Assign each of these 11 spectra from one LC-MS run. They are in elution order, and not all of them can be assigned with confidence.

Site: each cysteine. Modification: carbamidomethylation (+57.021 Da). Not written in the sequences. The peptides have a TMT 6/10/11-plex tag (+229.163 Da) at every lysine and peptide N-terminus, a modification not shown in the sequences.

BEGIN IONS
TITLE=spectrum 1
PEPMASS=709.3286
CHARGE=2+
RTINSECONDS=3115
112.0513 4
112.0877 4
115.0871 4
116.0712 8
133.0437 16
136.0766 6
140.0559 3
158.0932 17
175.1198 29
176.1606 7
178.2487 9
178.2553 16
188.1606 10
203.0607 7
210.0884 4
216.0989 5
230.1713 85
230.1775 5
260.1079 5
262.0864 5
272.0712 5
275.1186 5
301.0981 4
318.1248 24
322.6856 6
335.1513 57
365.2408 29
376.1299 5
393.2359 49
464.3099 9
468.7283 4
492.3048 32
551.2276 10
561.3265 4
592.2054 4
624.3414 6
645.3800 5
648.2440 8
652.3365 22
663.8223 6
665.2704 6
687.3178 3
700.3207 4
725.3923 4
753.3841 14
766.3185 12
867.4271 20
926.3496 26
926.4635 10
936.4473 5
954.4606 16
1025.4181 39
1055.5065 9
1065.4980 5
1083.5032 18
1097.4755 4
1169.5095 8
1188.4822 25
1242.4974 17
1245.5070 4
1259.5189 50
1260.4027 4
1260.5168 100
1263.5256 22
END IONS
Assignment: YVCTNSECR
Confidence: near certain, 99%
Mods: only the fixed ones
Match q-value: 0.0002
From protein: DNA topoisomerase 1 (topA, B8FRH3)
Residues: 678-686
Species: Desulfitobacterium hafniense
Measured neutral mass: 1416.643 Da
Fragment assignments:
112.0877 immonium R-NH3
133.0437 immonium C(cam)
136.0766 immonium Y
158.0932 y_1-NH3+
175.1198 y_1+
216.0989 int(TN)
230.1713 tag ion
260.1079 int(VC)
262.0864 int(CT)
318.1248 y_2-NH3+
335.1513 y_2+
365.2408 a_1+
376.1299 int(CTN)
393.2359 b_1+
464.3099 a_2+
492.3048 b_2+
551.2276 y_4+
624.3414 a_3+
648.2440 y_5-NH3+
652.3365 b_3+
665.2704 y_5+
700.3207 prec-H2O++
725.3923 a_4+
753.3841 b_4+
766.3185 y_6+
867.4271 b_5+
926.3496 y_7+
926.4635 a_6+
936.4473 b_6-H2O+
954.4606 b_6+
1025.4181 y_8+
1055.5065 a_7+
1065.4980 b_7-H2O+
1083.5032 b_7+

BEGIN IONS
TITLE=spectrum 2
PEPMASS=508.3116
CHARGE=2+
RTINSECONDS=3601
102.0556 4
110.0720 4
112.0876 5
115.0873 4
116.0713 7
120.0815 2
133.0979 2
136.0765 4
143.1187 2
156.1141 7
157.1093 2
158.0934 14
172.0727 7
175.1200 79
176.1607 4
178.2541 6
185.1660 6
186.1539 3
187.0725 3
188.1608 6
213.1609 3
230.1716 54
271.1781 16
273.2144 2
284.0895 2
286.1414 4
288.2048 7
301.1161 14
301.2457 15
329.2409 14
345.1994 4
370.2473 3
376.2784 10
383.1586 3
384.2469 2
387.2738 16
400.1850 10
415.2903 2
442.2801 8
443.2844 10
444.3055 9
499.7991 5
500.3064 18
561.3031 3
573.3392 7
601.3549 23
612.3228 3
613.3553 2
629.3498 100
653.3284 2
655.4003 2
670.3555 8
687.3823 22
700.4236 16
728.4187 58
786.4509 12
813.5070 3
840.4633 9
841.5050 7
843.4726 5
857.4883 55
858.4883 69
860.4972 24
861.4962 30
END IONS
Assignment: VNGEVIR
Confidence: near certain, 99%
Mods: only the fixed ones
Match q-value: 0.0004
From protein: Pseudouridine synthase (Dhaf_3411, B8FPJ7)
Residues: 42-48
Species: Desulfitobacterium hafniense
Measured neutral mass: 1014.609 Da
Fragment assignments:
102.0556 immonium E
112.0876 immonium R-NH3
157.1093 y_1-H2O+
158.0934 y_1-NH3+
172.0727 int(NG)
175.1200 y_1+
185.1660 int(VI-CO)
187.0725 int(GE)
213.1609 int(VI)
230.1716 tag ion
271.1781 y_2-NH3+
286.1414 int(GEV)
288.2048 y_2+
301.1161 int(NGE)
301.2457 a_1+
329.2409 b_1+
370.2473 y_3-NH3+
387.2738 y_3+
400.1850 int(NGEV)
415.2903 a_2+
443.2844 b_2+
499.7991 prec-NH3++
500.3064 b_3+
573.3392 y_5+
601.3549 a_4+
612.3228 b_4-NH3+
629.3498 b_4+
670.3555 y_6-NH3+
687.3823 y_6+
700.4236 a_5+
728.4187 b_5+
813.5070 a_6+
841.5050 b_6+

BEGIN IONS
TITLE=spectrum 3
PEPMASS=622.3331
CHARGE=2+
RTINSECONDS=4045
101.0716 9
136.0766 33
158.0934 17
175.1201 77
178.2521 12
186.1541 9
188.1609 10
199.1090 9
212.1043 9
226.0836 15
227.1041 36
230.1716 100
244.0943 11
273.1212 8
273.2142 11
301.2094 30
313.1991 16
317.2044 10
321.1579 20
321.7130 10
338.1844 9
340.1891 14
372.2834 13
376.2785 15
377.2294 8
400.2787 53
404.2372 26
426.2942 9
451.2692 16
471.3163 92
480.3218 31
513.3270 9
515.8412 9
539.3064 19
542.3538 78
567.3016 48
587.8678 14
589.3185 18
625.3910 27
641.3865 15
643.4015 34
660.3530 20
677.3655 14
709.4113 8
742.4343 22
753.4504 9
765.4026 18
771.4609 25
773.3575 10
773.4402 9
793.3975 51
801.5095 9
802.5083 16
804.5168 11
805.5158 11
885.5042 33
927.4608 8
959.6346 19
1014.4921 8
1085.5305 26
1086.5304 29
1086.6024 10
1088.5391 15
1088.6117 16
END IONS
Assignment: SSYPEIYR
Confidence: near certain, 99%
Mods: only the fixed ones
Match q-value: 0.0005
From protein: AAA ATPase (Dhaf_2042, B8FRU1)
Residues: 369-376
Species: Desulfitobacterium hafniense
Measured neutral mass: 1242.652 Da
Fragment assignments:
136.0766 immonium Y
158.0934 y_1-NH3+
175.1201 y_1+
230.1716 tag ion
317.2044 b_1+
321.1579 y_2-NH3+
338.1844 y_2+
340.1891 int(PEI)
404.2372 b_2+
451.2692 y_3+
539.3064 a_3+
567.3016 b_3+
677.3655 y_5+
765.4026 a_5+
793.3975 b_5+
927.4608 y_7+

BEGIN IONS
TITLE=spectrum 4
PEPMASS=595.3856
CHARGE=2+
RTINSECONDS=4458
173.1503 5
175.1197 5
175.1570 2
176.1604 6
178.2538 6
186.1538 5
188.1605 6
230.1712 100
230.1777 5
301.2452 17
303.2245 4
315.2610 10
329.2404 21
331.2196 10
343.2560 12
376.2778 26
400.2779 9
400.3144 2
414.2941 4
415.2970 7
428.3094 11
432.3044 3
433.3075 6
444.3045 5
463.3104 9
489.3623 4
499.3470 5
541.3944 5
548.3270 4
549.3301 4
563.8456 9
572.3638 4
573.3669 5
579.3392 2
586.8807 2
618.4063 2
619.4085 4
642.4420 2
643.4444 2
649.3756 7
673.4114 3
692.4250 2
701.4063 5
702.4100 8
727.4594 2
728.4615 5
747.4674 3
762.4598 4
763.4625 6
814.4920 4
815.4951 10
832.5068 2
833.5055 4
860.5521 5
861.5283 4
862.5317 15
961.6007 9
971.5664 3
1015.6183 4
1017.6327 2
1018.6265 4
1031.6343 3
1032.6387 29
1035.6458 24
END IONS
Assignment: VAVIDSK
Confidence: toss-up, 50%
Not ruled out: VAVLDSK, toss-up, 50%
I/L variants: identical fragment masses.
Measured neutral mass: 1188.757 Da
Fragment assignments, assuming the first:
230.1712 tag ion
301.2452 a_1+
329.2404 b_1+
376.2778 y_1+
400.2779 b_2+
463.3104 y_2+
499.3470 b_3+
673.4114 y_4-H2O+
727.4594 b_5+
814.4920 b_6+
861.5283 y_6+

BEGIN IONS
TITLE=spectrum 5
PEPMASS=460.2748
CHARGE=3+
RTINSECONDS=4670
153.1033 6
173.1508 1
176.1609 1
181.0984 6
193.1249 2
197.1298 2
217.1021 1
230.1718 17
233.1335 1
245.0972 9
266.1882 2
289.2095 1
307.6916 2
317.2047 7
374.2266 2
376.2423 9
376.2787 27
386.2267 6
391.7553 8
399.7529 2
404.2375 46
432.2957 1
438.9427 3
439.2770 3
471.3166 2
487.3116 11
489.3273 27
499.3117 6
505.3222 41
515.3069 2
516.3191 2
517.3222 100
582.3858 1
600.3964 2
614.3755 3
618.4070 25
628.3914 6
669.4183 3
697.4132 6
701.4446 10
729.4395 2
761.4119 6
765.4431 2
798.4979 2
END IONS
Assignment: SSLPM(ox)IEK
Confidence: near certain, 99%
Mods: oxidation on M5
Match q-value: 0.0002
From protein: Ribosome-recycling factor (frr, B8FRG2)
Residues: 73-80
Species: Desulfitobacterium hafniense
Measured neutral mass: 1377.803 Da
Fragment assignments:
217.1021 int(PM(ox)-CO)
230.1718 tag ion
245.0972 int(PM(ox))
289.2095 a_1+
317.2047 b_1+
376.2423 a_2+
376.2787 y_1+
386.2267 b_2-H2O+
404.2375 b_2+
438.9427 prec-CH4SO+++
439.2770 prec-CH4SO+++ isotope
487.3116 y_2-H2O+
489.3273 a_3+
499.3117 b_3-H2O+
505.3222 y_2+
517.3222 b_3+
600.3964 y_3-H2O+
614.3755 b_4+
618.4070 y_3+
697.4132 b_5-CH4SO+
701.4446 y_4-CH4SO+
761.4119 b_5+
765.4431 y_4+
798.4979 y_5-CH4SO+

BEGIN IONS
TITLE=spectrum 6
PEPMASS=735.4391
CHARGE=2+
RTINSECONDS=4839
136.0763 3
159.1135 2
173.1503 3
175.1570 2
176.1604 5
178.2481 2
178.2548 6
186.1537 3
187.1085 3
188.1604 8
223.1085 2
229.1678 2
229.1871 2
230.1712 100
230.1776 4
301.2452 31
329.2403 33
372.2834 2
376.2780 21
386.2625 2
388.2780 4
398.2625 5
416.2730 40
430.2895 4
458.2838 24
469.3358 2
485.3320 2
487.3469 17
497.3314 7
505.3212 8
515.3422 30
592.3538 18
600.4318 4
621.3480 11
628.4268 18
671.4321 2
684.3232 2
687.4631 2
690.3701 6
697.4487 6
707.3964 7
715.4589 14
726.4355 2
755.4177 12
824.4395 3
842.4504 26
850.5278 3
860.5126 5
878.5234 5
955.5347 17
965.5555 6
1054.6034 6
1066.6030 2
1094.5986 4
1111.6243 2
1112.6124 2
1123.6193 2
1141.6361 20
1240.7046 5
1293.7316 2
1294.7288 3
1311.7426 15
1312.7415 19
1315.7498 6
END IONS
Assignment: VSVISYSEK
Confidence: near certain, 99%
Mods: only the fixed ones
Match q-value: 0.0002
From protein: Histidinol dehydrogenase (hisD, B8FP19)
Residues: 387-395
Species: Desulfitobacterium hafniense
Measured neutral mass: 1468.864 Da
Fragment assignments:
136.0763 immonium Y
159.1135 int(SV-CO)
187.1085 int(SV)
230.1712 tag ion
301.2452 a_1+
329.2403 b_1+
376.2780 y_1+
388.2780 a_2+
398.2625 b_2-H2O+
416.2730 b_2+
487.3469 a_3+
497.3314 b_3-H2O+
505.3212 y_2+
515.3422 b_3+
592.3538 y_3+
600.4318 a_4+
628.4268 b_4+
687.4631 a_5+
697.4487 b_5-H2O+
715.4589 b_5+
726.4355 prec-H2O++
755.4177 y_4+
824.4395 y_5-H2O+
842.4504 y_5+
850.5278 a_6+
860.5126 b_6-H2O+
878.5234 b_6+
955.5347 y_6+
965.5555 b_7+
1054.6034 y_7+
1066.6030 a_8+
1094.5986 b_8+
1123.6193 y_8-H2O+
1141.6361 y_8+

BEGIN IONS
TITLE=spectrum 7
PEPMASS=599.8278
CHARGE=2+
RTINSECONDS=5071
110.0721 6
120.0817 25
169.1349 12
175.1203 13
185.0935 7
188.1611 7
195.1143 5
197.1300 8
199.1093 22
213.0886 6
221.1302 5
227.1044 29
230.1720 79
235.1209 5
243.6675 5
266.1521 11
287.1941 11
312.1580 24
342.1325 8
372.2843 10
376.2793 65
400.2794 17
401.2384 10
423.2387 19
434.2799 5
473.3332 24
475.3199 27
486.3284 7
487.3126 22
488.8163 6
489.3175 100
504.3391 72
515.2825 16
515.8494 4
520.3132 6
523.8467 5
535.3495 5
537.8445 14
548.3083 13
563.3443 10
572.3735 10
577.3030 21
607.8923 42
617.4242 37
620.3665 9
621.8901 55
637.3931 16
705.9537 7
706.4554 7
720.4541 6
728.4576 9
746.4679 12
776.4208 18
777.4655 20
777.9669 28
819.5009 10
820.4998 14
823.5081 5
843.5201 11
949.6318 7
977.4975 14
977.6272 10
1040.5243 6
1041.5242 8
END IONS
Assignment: NGFIDTFR
Confidence: very likely, 90%
Mods: only the fixed ones
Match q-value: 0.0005
From protein: Exodeoxyribonuclease III Xth (Dhaf_4586, B8FWT9)
Residues: 180-187
Species: Desulfitobacterium hafniense
Measured neutral mass: 1197.641 Da
Fragment assignments:
120.0817 immonium F
175.1203 y_1+
230.1720 tag ion
401.2384 b_2+
423.2387 y_3+
520.3132 a_3+
548.3083 b_3+
776.4208 b_5+
Apparently also in the isolation window: GLYGKPPAPVDPEIQK (4+), giving y_1+ 376.2793, b_2+ 400.2794, y_2+ 504.3391, b_3+ 563.3443, y_3+ 617.4242, b_4+ 620.3665, y_4+ 746.4679, y_5+ 843.5201, b_5+ 977.6272

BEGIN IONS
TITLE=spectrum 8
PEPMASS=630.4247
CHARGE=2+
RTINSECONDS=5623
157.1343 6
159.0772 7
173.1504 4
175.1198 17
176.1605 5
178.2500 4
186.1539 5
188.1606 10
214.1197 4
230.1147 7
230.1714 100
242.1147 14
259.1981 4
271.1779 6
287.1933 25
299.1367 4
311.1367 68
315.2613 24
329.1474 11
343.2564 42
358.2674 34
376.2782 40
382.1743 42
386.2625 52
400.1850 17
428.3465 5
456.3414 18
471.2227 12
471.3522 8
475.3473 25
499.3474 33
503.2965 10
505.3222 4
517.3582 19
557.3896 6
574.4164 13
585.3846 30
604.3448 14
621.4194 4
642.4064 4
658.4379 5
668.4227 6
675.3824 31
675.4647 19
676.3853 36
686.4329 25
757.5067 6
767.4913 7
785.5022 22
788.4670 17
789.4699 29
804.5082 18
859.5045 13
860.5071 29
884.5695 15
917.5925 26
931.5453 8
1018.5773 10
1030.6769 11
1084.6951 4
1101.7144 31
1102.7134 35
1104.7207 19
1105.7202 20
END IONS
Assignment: LLETVVK
Confidence: toss-up, 50%
Not ruled out: LIETVVK, toss-up, 50%
I/L variants: identical fragment masses.
Measured neutral mass: 1258.835 Da
Fragment assignments, assuming the first:
230.1714 tag ion
315.2613 a_1+
343.2564 b_1+
358.2674 y_1-H2O+
376.2782 y_1+
428.3465 a_2+
456.3414 b_2+
475.3473 y_2+
557.3896 a_3+
574.4164 y_3+
585.3846 b_3+
621.4194 prec-H2O++
658.4379 y_4-NH3+
668.4227 b_4-H2O+
675.4647 y_4+
686.4329 b_4+
757.5067 a_5+
767.4913 b_5-H2O+
785.5022 b_5+
804.5082 y_5+
884.5695 b_6+
917.5925 y_6+

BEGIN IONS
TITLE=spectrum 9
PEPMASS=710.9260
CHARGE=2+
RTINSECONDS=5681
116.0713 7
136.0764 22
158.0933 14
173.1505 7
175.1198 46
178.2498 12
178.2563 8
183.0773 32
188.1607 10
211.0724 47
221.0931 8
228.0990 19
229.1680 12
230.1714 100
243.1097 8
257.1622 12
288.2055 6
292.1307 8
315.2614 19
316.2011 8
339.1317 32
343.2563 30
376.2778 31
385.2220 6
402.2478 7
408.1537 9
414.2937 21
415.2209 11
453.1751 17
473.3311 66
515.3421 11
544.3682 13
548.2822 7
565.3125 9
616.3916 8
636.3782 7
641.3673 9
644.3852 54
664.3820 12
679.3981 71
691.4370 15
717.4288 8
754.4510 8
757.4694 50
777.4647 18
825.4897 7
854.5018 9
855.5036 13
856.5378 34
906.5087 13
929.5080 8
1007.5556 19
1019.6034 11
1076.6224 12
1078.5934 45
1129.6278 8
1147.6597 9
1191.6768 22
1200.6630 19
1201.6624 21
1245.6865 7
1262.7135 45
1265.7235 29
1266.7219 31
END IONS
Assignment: LATEIVYGAVR
Confidence: near certain, 99%
Mods: only the fixed ones
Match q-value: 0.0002
From protein: Peptidase M28 (Dhaf_4201, B8FTW6)
Residues: 332-342
Species: Desulfitobacterium hafniense
Measured neutral mass: 1419.837 Da
Fragment assignments:
136.0764 immonium Y
158.0933 y_1-NH3+
175.1198 y_1+
230.1714 tag ion
257.1622 y_2-NH3+
292.1307 int(YGA)
315.2614 a_1+
343.2563 b_1+
385.2220 y_4-NH3+
402.2478 y_4+
414.2937 b_2+
415.2209 int(ATEI)
515.3421 b_3+
548.2822 y_5-NH3+
565.3125 y_5+
616.3916 a_4+
644.3852 b_4+
664.3820 y_6+
757.4694 b_5+
777.4647 y_7+
856.5378 b_6+
906.5087 y_8+
1007.5556 y_9+
1019.6034 b_7+
1076.6224 b_8+
1078.5934 y_10+
1147.6597 b_9+

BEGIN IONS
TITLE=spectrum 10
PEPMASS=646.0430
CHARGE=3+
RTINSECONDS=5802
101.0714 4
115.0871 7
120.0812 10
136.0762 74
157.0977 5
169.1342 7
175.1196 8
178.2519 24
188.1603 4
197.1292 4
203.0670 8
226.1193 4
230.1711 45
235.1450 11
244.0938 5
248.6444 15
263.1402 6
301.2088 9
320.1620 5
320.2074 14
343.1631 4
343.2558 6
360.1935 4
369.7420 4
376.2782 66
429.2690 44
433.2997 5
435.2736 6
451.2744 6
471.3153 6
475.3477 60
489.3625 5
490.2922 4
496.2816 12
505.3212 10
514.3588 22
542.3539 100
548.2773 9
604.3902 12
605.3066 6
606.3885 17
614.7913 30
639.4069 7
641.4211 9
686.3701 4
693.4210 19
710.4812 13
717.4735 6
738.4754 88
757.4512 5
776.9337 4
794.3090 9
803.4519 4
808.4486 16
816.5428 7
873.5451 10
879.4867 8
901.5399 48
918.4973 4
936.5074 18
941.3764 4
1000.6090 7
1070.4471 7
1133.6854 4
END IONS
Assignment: AQIPVYVGADSMVK
Confidence: near certain, 99%
Mods: only the fixed ones
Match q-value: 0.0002
From protein: ABC transporter substrate-binding protein (Dhaf_4553, B8FWQ6)
Residues: 244-257
Species: Desulfitobacterium hafniense
Measured neutral mass: 1935.107 Da
Fragment assignments:
101.0714 immonium Q
136.0762 immonium Y
157.0977 int(VG)
169.1342 int(PV-CO)
197.1292 int(PV)
203.0670 int(DS)
230.1711 tag ion
235.1450 int(VY-CO)
244.0938 int(GAD)
263.1402 int(VY)
301.2088 b_1+
320.1620 int(YVG)
343.1631 int(VGAD)
360.1935 int(PVY)
376.2782 y_1+
429.2690 b_2+
475.3477 y_2+
514.3588 a_3+
542.3539 b_3+
606.3885 y_3+
639.4069 b_4+
693.4210 y_4+
710.4812 a_5+
738.4754 b_5+
808.4486 y_5+
873.5451 a_6+
879.4867 y_6+
901.5399 b_6+
918.4973 y_7-H2O+
936.5074 y_7+
1000.6090 b_7+

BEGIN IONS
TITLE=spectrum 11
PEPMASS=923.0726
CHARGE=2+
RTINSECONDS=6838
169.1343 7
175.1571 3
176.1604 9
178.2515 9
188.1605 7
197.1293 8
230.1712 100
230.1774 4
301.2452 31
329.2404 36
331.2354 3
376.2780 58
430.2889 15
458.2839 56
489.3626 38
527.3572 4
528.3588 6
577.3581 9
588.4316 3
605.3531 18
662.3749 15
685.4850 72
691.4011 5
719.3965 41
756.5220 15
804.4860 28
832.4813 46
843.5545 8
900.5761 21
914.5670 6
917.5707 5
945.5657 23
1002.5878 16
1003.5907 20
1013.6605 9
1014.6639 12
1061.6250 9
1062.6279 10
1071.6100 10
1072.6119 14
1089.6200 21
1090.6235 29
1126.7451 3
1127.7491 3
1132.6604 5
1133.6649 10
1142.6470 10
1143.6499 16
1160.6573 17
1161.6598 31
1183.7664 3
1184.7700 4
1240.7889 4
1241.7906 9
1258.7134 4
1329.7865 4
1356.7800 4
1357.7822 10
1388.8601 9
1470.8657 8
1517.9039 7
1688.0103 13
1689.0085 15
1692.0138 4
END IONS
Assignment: VEFGGLLGSAPVIK
Confidence: near certain, 99%
Mods: only the fixed ones
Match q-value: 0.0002
From protein: UPF0210 protein Dhaf_1127 (Dhaf_1127, B8FZW3)
Residues: 417-430
Species: Desulfitobacterium hafniense
Measured neutral mass: 1844.131 Da
Fragment assignments:
169.1343 int(PV-CO)
197.1293 int(PV)
230.1712 tag ion
301.2452 a_1+
329.2404 b_1+
376.2780 y_1+
430.2889 a_2+
458.2839 b_2+
489.3626 y_2+
577.3581 a_3+
588.4316 y_3+
605.3531 b_3+
662.3749 b_4+
685.4850 y_4+
691.4011 a_5+
719.3965 b_5+
756.5220 y_5+
804.4860 a_6+
832.4813 b_6+
843.5545 y_6+
900.5761 y_7+
917.5707 a_7+
945.5657 b_7+
1002.5878 b_8+
1003.5907 b_8+ isotope
1013.6605 y_8+
1061.6250 a_9+
1062.6279 a_9+ isotope
1071.6100 b_9-H2O+
1089.6200 b_9+
1126.7451 y_9+
1127.7491 y_9+ isotope
1132.6604 a_10+
1142.6470 b_10-H2O+
1160.6573 b_10+
1183.7664 y_10+
1184.7700 y_10+ isotope
1240.7889 y_11+
1356.7800 b_12+

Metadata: Derived from Desulfitobacterium hafniense DCB-2. Experimental condition: strain: DCB-2; material: cells; extract: OFF-Gel peptide fraction; fraction: 07. Proteolysis was carried out with trypsin. For these measurements the instrument was Orbitrap Fusion Lumos and fragmentation was done by HCD.